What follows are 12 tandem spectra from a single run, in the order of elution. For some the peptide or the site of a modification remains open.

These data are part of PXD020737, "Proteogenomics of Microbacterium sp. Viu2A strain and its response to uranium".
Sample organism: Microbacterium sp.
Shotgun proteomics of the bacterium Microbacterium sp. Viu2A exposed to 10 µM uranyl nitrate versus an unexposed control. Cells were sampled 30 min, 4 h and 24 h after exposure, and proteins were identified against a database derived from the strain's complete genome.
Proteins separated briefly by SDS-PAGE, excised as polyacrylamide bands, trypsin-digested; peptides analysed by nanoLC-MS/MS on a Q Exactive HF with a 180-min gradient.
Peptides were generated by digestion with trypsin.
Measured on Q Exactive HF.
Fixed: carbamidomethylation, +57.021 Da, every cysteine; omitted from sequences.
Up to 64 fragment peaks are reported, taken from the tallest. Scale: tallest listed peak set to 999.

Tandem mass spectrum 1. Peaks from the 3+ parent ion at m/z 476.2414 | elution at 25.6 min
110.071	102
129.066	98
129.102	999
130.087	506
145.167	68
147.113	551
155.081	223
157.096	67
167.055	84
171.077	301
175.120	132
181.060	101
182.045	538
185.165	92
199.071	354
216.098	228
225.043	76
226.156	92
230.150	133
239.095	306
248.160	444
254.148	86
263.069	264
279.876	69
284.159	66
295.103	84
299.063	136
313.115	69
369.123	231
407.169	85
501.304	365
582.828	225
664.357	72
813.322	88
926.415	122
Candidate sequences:
1. DM(+15.99)AHRGELPGVTK: 0.90
Chemical formula: C59H99N19O20S
Explained intensity: 57%
Bond coverage: 5 of 12
Fragment ions:
mz,ion
110.071,imm. H
129.102,y1-H2O
130.087,y1-NH3
147.113,y1
199.071,b2-CH4SO
230.150,y2-H2O
248.160,y2
254.148,internal PGV
263.069,b2
407.169,b7++
501.304,y5
582.828,y11++
926.415,b8

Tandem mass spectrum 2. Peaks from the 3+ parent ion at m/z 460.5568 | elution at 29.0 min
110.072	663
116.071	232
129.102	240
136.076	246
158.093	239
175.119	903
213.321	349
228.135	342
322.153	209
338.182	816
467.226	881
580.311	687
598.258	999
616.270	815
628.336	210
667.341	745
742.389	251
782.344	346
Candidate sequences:
1. ENRTDPSIEYR: 0.99
Chemical formula: C57H90N18O22
Explained intensity: 73%
Bond coverage: 6 of 10
Fragment ions:
mz,ion
136.076,imm. Y
158.093,y1-NH3
175.119,y1
338.182,y2
467.226,y3
580.311,y4
598.258,b5-H2O
616.270,b5
667.341,y5
782.344,b7-H2O

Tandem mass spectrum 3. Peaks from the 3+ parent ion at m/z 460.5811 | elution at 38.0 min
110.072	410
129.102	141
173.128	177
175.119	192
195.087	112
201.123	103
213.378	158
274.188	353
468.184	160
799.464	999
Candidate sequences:
1. LSGEGHPSIVEVR: 0.90
Chemical formula: C59H98N18O20
Explained intensity: 84%
Bond coverage: 4 of 12
Fragment ions:
mz,ion
110.072,imm. H
173.128,a2
175.119,y1
195.087,internal GH
201.123,b2
274.188,y2
799.464,y7

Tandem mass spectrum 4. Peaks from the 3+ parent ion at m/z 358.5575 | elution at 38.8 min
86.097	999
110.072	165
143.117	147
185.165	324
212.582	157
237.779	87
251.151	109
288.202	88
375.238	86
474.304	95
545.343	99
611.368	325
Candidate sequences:
1. LVLHHVLSR: 0.90
Chemical formula: C49H84N16O11
Explained intensity: 78%
Bond coverage: 3 of 8
Fragment ions:
mz,ion
86.097,imm. L/I
110.072,imm. H
185.165,a2
251.151,internal LH
375.238,y3
474.304,y4
611.368,y5

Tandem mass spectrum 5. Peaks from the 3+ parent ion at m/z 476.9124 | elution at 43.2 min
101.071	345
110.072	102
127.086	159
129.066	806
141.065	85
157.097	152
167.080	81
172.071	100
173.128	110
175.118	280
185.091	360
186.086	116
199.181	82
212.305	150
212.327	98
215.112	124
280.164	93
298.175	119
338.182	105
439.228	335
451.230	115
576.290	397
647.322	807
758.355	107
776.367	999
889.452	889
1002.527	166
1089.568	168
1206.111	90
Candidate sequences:
1. AGGGPSLIEAHTYR: 0.99
Chemical formula: C62H97N19O20
Explained intensity: 88%
Bond coverage: 11 of 13
Fragment ions:
mz,ion
101.071,a2
110.072,imm. H
129.066,b2
157.097,internal PS-CO
167.080,internal PS-H2O
172.071,internal GGG
175.118,y1
185.091,internal PS
186.086,b3
280.164,internal PSL-H2O
298.175,internal PSL
338.182,y2
439.228,y3
451.230,internal IEAH
576.290,y4
647.322,y5
758.355,y6-H2O
776.367,y6
889.452,y7
1002.527,y8
1089.568,y9

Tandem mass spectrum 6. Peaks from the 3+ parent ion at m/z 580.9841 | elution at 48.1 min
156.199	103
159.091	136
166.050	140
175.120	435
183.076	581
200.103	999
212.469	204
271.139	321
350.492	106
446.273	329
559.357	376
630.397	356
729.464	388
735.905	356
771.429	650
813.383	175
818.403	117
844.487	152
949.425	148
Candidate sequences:
1. AQAVALYGDKAVPANPR: 0.60
Fragment ions:
mz,ion
175.120,y1
183.076,b2-NH3
200.103,b2
271.139,b3
735.905,y14++
771.429,y15++

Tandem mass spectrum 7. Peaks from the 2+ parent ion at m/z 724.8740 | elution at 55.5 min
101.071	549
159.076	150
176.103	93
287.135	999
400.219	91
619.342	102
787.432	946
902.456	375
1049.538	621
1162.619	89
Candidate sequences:
1. TGQIFDPATGQVSK: 0.90
Chemical formula: C63H101N17O22
Explained intensity: 98%
Bond coverage: 6 of 13
Fragment ions:
mz,ion
101.071,imm. Q
159.076,b2
287.135,b3
400.219,b4
619.342,y6
787.432,y8
902.456,y9
1049.538,y10
1162.619,y11

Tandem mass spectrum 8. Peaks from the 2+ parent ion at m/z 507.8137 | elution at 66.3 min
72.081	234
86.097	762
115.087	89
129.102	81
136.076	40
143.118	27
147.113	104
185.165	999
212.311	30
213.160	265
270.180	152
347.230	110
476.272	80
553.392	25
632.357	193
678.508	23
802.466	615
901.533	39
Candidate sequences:
1. LVGLGVESIK: 0.99
Chemical formula: C46H83N11O14
Explained intensity: 94%
Bond coverage: 7 of 9
Fragment ions:
mz,ion
72.081,imm. V
86.097,imm. L/I
129.102,y1-H2O
147.113,y1
185.165,a2
213.160,b2
270.180,b3
347.230,y3
476.272,y4
632.357,y6
802.466,y8
901.533,y9

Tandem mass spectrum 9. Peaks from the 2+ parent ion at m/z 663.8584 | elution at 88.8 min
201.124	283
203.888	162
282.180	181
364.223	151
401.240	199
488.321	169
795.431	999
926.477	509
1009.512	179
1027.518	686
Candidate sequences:
1. LSVTMGSYSLLR: 0.90
Chemical formula: C58H99N15O18S
Explained intensity: 91%
Bond coverage: 5 of 11
Fragment ions:
mz,ion
201.124,b2
282.180,b3-H2O
401.240,b4
488.321,y4
795.431,y7
926.477,y8
1009.512,y9-H2O
1027.518,y9

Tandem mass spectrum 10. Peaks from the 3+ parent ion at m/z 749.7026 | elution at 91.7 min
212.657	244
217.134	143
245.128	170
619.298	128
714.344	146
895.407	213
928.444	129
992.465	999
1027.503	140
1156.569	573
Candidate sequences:
1. AGYSVHVVDVEVPFEVSEER: 0.90
Chemical formula: C100H151N25O34
Explained intensity: 87%
Bond coverage: 7 of 19
Fragment ions:
mz,ion
245.128,internal PF
619.298,y5
714.344,b7
895.407,y7
928.444,b9
992.465,y8
1027.503,b10
1156.569,b11

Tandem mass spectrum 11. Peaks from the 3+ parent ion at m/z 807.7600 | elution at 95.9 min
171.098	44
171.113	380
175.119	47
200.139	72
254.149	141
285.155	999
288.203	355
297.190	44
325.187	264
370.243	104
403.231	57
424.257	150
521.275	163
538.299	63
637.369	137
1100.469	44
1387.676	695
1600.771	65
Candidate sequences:
1. GINLPGVAVNVPALSEKDEDDLR: 0.90
Chemical formula: C104H173N29O37
Explained intensity: 84%
Bond coverage: 7 of 22
Fragment ions:
mz,ion
171.113,b2
175.119,y1
254.149,internal PGV
285.155,b3
288.203,y2
325.187,internal NLP
403.231,y3
424.257,internal PGVAV
538.299,internal PGVAVN
1387.676,y12
1600.771,y14

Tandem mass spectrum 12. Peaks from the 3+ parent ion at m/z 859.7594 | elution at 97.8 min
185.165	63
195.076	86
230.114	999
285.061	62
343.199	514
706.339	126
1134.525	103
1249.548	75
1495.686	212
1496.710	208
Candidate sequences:
1. TQLVSGATGPAVFVDFGHSPDAFEK: 0.90
Chemical formula: C117H173N29O37
Explained intensity: 83%
Bond coverage: 6 of 24
Fragment ions:
mz,ion
230.114,b2
343.199,b3
706.339,y6
1134.525,y10
1249.548,y11
1495.686,y13